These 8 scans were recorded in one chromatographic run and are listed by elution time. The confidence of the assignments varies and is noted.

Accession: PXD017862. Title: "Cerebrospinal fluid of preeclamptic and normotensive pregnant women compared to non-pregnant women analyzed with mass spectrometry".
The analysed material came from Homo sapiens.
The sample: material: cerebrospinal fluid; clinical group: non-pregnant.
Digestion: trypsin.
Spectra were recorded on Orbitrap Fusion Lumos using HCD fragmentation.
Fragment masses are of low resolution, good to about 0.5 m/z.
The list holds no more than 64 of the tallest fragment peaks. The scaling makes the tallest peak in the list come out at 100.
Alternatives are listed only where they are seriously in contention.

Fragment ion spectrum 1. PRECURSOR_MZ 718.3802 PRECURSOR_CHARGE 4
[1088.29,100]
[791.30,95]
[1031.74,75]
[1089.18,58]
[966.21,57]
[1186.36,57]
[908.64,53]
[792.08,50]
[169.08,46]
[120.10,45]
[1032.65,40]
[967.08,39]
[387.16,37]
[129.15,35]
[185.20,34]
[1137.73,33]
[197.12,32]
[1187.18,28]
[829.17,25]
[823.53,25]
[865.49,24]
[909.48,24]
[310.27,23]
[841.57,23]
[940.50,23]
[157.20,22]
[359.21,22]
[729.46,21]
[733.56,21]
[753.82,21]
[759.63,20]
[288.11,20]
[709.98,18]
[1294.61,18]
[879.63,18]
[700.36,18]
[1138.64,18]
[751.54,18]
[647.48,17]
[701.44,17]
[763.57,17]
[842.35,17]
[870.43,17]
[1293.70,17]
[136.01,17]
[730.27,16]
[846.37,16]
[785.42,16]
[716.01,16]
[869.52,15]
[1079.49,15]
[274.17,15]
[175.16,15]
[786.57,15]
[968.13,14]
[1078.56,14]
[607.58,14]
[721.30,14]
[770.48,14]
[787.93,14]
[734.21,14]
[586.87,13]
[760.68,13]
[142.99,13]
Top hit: IACVLPVLMDGIQSHPQKPFYTVGEK
Estimated confidence: 0.99
Other contenders: none
Assignments: 1088.29 [y19(2+) or b20(2+)]; 791.30 [y21(3+)]; 1031.74 [y18(2+)]; 966.21 [y17(2+) or b18(2+)]; 1186.36 [y21(2+)]; 908.64 [y16(2+)]; 120.10 [immonium F]; 387.16 [b4]; 129.15 [y1-H2O]; 185.20 [b2]; 1137.73 [y20(2+)]; 829.17 [b16-H2O(2+) or y22(3+)]; 823.53 [y14(2+)]; 940.50 [y8 or b9]; 157.20 [a2]; 359.21 [a4]; 759.63 [y13(2+)]; 288.11 [b3]; 647.48 [y11(2+)]; 1293.70 [y11]; 136.01 [immonium Y]; 716.01 [y12(2+)]; 721.30 [b14(2+)]

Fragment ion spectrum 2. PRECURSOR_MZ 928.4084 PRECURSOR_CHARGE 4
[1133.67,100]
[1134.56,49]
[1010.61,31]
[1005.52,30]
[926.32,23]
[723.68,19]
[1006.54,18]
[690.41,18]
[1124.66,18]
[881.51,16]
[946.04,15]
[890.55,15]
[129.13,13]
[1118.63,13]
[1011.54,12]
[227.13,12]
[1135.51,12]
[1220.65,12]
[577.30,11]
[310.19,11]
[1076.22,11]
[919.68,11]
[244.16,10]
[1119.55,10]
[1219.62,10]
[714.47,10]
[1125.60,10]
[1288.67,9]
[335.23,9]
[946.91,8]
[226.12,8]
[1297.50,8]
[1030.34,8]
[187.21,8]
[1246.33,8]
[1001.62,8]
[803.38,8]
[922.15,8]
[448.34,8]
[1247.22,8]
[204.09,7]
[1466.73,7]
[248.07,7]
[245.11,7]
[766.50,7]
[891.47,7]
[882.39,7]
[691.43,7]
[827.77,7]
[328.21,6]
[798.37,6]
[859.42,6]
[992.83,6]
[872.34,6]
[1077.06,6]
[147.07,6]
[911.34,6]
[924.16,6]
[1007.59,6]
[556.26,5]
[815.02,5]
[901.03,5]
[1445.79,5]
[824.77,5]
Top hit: RKEAEGTEEGGEEEDDEEMDPQ[Deamidated]TIDSLIELSTK
Estimated confidence: 0.90
Other contenders: none
Assignments: 1133.67 [b20(2+)]; 1010.61 [b18(2+)]; 1005.52 [y9]; 723.68 [y13(2+)]; 1006.54 [y9 isotope]; 690.41 [y6]; 1124.66 [b20-H2O(2+)]; 881.51 [b16(2+)]; 946.04 [b17(2+)]; 890.55 [y8]; 129.13 [a1 or y1-H2O]; 1118.63 [y10]; 577.30 [y5]; 1076.22 [b19(2+)]; 1119.55 [y10 isotope]; 1219.62 [y11 or y21(2+)]; 335.23 [y3]; 1297.50 [b23(2+)]; 1030.34 [b9]; 1246.33 [b22(2+)]; 803.38 [y7]; 448.34 [y4]; 248.07 [y2]; 766.50 [b14(2+)]; 891.47 [y8 isotope]; 691.43 [y6 isotope]; 872.34 [b16-H2O(2+)]; 147.07 [y1]; 1445.79 [y13]

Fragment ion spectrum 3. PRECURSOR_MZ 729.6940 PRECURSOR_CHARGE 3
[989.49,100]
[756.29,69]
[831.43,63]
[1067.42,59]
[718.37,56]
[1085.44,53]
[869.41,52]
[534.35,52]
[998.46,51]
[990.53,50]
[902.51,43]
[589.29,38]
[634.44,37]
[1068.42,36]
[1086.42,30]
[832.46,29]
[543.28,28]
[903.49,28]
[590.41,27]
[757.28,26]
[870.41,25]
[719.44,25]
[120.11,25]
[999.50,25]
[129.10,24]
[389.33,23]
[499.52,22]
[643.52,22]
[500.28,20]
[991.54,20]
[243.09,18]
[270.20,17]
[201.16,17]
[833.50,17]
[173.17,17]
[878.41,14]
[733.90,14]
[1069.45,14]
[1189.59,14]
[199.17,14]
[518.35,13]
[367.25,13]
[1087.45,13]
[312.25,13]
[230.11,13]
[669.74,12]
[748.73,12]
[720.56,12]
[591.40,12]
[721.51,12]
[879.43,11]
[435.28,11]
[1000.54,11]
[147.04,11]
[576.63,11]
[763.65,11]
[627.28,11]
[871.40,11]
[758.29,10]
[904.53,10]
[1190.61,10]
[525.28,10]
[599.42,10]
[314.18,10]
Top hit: RPEDQ[Deamidated]ELESLSAIEAELEK
Estimated confidence: 0.90
Other contenders: none
Assignments: 989.49 [y9]; 756.29 [b6]; 831.43 [y7]; 1067.42 [b9-H2O]; 718.37 [y6]; 1085.44 [b9]; 869.41 [b7]; 534.35 [b9-H2O(2+)]; 998.46 [b8]; 990.53 [y9 isotope]; 902.51 [y8]; 589.29 [y5]; 634.44 [b11-H2O(2+)]; 1068.42 [b9-H2O isotope]; 1086.42 [b9 isotope]; 832.46 [y7 isotope]; 903.49 [y8 isotope]; 757.28 [b6 isotope]; 870.41 [b7 isotope]; 719.44 [y6 isotope]; 999.50 [b8 isotope]; 129.10 [a1 or y1-H2O]; 389.33 [y3]; 643.52 [b11(2+)]; 1189.59 [y11]; 518.35 [y4]; 435.28 [b7(2+)]; 147.04 [y1]; 627.28 [b5]; 1190.61 [y11 isotope]; 314.18 [b5(2+)]

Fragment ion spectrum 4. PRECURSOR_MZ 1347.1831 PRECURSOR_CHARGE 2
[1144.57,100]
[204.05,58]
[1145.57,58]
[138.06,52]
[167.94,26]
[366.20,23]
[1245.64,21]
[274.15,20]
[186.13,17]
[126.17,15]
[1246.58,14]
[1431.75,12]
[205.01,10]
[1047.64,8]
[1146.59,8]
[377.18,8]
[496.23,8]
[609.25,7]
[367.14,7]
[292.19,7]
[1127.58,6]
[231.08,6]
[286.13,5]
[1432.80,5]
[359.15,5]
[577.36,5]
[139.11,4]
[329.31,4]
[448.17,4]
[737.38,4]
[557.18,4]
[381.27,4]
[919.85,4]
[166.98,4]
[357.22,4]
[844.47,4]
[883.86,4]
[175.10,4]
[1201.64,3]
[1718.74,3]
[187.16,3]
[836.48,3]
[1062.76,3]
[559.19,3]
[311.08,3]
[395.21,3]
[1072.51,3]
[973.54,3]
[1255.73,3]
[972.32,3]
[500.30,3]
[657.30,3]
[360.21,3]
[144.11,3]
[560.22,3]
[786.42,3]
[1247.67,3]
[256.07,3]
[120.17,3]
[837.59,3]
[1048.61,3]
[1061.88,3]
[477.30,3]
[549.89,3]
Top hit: FTQVTPTSLSAQ[Deamidated]WTPPNVQLTGYR
Estimated confidence: 0.80
Other contenders: FTQVTPTSLSAQWTPPN[Deamidated]VQLTGYR (prob. 0.10)
Localization is not certain.
Assignments under the best match: 1144.57 [y10]; 1145.57 [y10 isotope]; 1245.64 [y11]; 1246.58 [y11 isotope]; 1431.75 [y12]; 1047.64 [y9]; 496.23 [y4]; 609.25 [y5]; 1127.58 [y10-NH3]; 231.08 [b2-H2O]; 1432.80 [y12 isotope]; 359.15 [b3-H2O]; 577.36 [b5]; 448.17 [a4]; 737.38 [y6]; 844.47 [b8-H2O]; 175.10 [y1]; 1718.74 [y15]; 836.48 [y7]; 559.19 [b5-H2O]; 395.21 [y3]; 657.30 [b6-NH3]; 1048.61 [y9 isotope]

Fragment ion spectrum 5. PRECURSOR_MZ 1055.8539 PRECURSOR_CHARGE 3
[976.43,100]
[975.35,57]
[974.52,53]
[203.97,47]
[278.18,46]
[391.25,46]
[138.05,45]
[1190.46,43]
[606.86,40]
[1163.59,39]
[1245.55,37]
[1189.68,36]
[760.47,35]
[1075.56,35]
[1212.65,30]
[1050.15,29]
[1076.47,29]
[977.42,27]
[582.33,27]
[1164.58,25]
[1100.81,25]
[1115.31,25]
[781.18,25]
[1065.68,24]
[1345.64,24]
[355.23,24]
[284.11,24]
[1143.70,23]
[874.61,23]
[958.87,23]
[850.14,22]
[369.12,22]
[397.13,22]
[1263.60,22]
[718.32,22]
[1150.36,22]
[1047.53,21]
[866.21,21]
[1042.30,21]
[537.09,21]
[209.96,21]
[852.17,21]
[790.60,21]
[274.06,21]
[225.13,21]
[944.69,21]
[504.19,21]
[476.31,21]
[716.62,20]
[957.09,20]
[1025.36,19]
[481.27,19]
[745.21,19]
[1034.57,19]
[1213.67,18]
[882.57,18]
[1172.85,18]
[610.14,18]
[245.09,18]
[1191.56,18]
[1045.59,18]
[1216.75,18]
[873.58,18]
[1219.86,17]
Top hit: C[Carbamidomethyl]LVVC[Carbamidomethyl]DSNPATDSKGSSSSPLGISVRAANSK as its M+1 isotope
Estimated confidence: 0.30
Other contenders: none
Assignments: 974.52 [y20(2+)]; 606.86 [y12(2+)]; 1212.65 [y12]; 781.18 [y16(2+)]; 355.23 [b3-H2O]; 274.06 [b2]; 1025.36 [y21(2+) or b20(2+)]; 745.21 [y7]; 1213.67 [y12 isotope]; 1045.59 [b9]; 873.58 [y18(2+)]

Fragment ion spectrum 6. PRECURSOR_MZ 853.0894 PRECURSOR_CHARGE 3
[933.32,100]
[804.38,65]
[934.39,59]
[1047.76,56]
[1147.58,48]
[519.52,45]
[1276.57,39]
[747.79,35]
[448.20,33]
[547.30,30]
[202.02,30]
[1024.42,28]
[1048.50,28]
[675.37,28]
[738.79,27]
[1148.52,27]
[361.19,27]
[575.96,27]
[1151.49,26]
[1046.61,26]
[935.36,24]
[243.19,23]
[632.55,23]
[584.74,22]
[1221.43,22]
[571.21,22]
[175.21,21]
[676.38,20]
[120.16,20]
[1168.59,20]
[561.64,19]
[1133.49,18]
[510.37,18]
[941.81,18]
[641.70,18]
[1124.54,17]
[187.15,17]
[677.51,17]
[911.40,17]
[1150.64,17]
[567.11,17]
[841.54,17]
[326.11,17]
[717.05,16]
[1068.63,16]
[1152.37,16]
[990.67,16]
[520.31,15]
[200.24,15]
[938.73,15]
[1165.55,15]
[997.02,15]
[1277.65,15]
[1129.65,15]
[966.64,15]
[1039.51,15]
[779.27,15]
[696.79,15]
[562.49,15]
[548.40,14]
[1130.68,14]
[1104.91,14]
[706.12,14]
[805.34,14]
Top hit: QALNEHFQSILQ[Deamidated]TLEEQVSGER
Estimated confidence: 0.30
Other contenders: none
Assignments: 933.32 [y8 or y16(2+)]; 804.38 [y7]; 1147.58 [y10]; 1276.57 [y11]; 448.20 [y4]; 547.30 [y5]; 675.37 [y6]; 1148.52 [y10 isotope]; 361.19 [y3]; 1046.61 [y9]; 632.55 [b11-H2O(2+)]; 584.74 [b10(2+)]; 175.21 [y1]; 120.16 [immonium F]; 1168.59 [b10]; 1150.64 [b10-H2O]; 200.24 [b2]; 997.02 [b17-H2O(2+)]; 1277.65 [y11 isotope]; 548.40 [y5 isotope]; 706.12 [b12(2+)]; 805.34 [y7 isotope]

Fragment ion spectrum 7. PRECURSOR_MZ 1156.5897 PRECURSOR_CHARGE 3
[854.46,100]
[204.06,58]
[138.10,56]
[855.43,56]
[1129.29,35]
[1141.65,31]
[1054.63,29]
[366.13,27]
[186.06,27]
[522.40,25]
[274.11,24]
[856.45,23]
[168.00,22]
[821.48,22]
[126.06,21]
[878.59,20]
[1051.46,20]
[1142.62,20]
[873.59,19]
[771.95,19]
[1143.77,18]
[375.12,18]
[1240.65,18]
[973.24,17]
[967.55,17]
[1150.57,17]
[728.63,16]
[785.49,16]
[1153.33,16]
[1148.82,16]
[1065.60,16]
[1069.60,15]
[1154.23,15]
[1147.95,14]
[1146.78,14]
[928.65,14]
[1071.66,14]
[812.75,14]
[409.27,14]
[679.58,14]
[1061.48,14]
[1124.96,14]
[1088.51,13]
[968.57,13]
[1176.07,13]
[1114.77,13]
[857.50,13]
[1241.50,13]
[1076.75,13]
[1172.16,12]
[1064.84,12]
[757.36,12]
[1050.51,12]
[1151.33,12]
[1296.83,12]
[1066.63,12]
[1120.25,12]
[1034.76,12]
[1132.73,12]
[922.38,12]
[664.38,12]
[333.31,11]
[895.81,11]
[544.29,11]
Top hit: NAPTPQEFREGEDAVIVC[Carbamidomethyl]DVVSSLPPTIIWK
Estimated confidence: 0.90
Other contenders: none
Assignments: 854.46 [y7]; 855.43 [y7 isotope]; 1141.65 [y10]; 1054.63 [y9]; 366.13 [b4-H2O]; 186.06 [b2]; 168.00 [b2-H2O]; 821.48 [b15(2+)]; 1142.62 [y10 isotope]; 771.95 [b14(2+)]; 1240.65 [y11]; 967.55 [y8]; 1150.57 [parent-H2O(3+)]; 1114.77 [b20(2+)]; 1241.50 [y11 isotope]; 1064.84 [b19(2+)]; 757.36 [y6]

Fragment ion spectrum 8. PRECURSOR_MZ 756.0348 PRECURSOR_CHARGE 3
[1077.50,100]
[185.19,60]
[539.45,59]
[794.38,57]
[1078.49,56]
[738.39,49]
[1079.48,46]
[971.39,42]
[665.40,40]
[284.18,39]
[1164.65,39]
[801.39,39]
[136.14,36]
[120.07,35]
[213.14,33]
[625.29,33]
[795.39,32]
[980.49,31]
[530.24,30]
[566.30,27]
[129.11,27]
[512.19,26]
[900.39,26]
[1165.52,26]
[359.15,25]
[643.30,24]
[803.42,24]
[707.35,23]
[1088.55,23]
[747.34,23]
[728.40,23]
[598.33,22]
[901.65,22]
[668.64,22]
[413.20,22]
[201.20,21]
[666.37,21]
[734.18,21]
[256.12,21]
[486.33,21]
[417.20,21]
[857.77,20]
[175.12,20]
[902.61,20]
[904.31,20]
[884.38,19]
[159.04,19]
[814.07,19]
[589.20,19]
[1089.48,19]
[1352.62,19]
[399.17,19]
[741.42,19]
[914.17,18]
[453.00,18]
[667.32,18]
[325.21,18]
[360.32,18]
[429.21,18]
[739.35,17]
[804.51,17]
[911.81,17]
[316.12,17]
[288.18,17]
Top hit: IVEGSDAEIGMSPWQ[Deamidated]VMLFR
Estimated confidence: 0.98
Other contenders: none
Assignments: 1077.50 [y8]; 185.19 [a2]; 539.45 [y8(2+)]; 794.38 [y6]; 1078.49 [y8 isotope]; 971.39 [b10]; 665.40 [y5]; 1164.65 [y9]; 801.39 [b8 or b15(2+)]; 120.07 [immonium F]; 213.14 [b2]; 795.39 [y6 isotope]; 980.49 [y7]; 566.30 [y4]; 1165.52 [y9 isotope]; 666.37 [y5 isotope]; 486.33 [b5 or b10(2+)]; 417.20 [y3-H2O]; 175.12 [y1]; 159.04 [immonium W]; 1352.62 [y11]; 399.17 [b4]